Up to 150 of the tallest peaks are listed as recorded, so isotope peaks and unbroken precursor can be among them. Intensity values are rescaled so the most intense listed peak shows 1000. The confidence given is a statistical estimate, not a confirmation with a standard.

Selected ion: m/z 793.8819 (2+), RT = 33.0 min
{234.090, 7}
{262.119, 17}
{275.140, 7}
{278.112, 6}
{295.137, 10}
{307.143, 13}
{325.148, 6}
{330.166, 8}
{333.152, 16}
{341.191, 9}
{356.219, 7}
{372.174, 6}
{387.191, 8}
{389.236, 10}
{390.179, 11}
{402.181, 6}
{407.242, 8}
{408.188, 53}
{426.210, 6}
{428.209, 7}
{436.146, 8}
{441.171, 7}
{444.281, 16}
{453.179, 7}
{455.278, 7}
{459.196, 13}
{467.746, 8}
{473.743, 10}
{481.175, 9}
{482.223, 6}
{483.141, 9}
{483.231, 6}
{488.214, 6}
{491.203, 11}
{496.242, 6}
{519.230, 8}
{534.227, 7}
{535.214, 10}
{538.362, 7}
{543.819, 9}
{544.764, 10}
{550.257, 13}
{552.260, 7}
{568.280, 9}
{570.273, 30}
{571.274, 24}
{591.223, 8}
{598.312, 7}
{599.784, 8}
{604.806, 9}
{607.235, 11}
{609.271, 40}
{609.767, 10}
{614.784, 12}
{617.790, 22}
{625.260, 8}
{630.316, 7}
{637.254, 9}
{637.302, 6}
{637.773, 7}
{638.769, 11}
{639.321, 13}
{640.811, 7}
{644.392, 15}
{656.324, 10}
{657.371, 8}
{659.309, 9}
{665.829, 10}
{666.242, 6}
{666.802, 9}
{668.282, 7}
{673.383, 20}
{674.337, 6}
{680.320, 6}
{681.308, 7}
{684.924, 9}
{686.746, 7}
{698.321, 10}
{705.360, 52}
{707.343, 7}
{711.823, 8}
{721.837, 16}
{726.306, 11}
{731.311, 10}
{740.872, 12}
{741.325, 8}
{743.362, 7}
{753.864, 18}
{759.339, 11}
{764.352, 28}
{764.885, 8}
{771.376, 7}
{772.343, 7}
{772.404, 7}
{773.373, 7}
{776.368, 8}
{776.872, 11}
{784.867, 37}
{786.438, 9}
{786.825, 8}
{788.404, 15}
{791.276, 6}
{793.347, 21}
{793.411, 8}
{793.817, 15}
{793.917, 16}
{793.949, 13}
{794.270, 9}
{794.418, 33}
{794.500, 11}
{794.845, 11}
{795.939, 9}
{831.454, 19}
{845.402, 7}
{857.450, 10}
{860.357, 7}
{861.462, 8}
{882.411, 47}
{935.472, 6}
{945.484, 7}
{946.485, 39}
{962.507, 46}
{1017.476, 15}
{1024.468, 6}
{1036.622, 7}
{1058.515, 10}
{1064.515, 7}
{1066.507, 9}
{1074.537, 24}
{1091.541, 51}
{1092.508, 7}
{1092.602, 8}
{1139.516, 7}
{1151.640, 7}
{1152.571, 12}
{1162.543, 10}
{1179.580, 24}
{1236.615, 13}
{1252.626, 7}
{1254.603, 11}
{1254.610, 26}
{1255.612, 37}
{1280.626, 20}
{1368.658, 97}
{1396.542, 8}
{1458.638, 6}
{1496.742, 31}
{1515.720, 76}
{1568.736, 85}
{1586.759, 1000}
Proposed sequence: AFNYETRPSITC[Carbamidomethyl]K, probability 0.99
Modified residues: carbamidomethylation on C12; Chemical formula: C69H107N19O22S; Precursor error: -4.2 ppm; Share of listed intensity explained: 56%; Bonds covered: 10 of 12; Neutral mass: 1585.749 Da; Order taken from the database: P8-S9, C12-K13
Annotated peaks: 307.143 y2, 333.152 b3, 341.191 int(RPS), 390.179 y3-H2O, 408.188 y3, 550.257 int(YETR), 625.260 b5, 640.811 b11++, 705.360 y6, 711.823 b12-H2O++, 726.306 b6, 784.867 prec-H2O++, 861.462 y7, 882.411 b7, 945.484 y8-NH3, 962.507 y8, 1066.507 b9, 1074.537 y9-NH3, 1091.541 y9, 1162.543 b10-NH3, 1179.580 b10, 1236.615 y10-H2O, 1252.626 a11, 1254.610 y10, 1255.612 y10 13C, 1280.626 b11, 1368.658 y11, 1515.720 y12, 1586.759 prec

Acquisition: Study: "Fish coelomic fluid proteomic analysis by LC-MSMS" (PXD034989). For digestion, trypsin was used. Analysis was carried out on timsTOF Pro.